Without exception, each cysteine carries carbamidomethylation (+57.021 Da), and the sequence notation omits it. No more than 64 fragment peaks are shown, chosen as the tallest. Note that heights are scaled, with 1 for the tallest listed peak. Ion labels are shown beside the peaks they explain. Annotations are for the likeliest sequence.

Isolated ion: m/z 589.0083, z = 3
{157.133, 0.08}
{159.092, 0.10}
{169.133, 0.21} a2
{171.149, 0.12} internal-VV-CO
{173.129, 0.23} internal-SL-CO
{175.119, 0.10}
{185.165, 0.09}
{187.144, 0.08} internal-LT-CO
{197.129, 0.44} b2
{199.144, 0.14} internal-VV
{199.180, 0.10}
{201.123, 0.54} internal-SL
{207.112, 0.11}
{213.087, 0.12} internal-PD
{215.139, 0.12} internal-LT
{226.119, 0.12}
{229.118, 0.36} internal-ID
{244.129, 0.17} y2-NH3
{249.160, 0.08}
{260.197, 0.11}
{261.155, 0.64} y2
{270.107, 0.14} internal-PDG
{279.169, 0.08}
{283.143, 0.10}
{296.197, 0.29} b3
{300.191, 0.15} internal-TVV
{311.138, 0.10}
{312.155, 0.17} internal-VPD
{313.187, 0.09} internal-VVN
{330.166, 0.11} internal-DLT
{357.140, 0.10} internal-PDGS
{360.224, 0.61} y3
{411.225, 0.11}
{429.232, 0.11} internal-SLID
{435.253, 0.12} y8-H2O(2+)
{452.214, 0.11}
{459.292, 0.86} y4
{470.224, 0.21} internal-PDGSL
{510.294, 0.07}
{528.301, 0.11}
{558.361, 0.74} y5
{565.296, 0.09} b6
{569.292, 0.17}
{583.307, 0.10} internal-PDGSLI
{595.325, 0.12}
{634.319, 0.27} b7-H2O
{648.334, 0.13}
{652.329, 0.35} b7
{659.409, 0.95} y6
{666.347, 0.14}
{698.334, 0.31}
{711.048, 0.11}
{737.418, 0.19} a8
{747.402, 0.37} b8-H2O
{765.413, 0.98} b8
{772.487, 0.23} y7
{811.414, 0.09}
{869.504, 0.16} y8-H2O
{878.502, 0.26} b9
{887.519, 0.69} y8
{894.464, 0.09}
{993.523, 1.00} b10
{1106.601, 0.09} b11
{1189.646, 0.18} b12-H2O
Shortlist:
* VPVPDGSLIDLTVVVNK (prob. 95%)
PTMs: none | Elemental formula: C80H137N19O25 | Monoisotopic mass: 1764.0033 Da | Intensity explained: 82% | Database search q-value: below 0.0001 | Protein match: Glyceraldehyde-3-phosphate dehydrogenase (gap, O67161) | Protein positions: 234-250 | Order taken from the database: V1-P2, P4-G6, N16-K17

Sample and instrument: Species sampled: Aquifex aeolicus. Conditions of this sample: strain: VF5; material: cells; medium: SME mineral medium with H2/CO2 and thiosulfate; time: late exponential phase; extract: soluble fraction. Enzyme used for proteolysis: trypsin. Note that the data were acquired on Q Exactive with HCD fragmentation.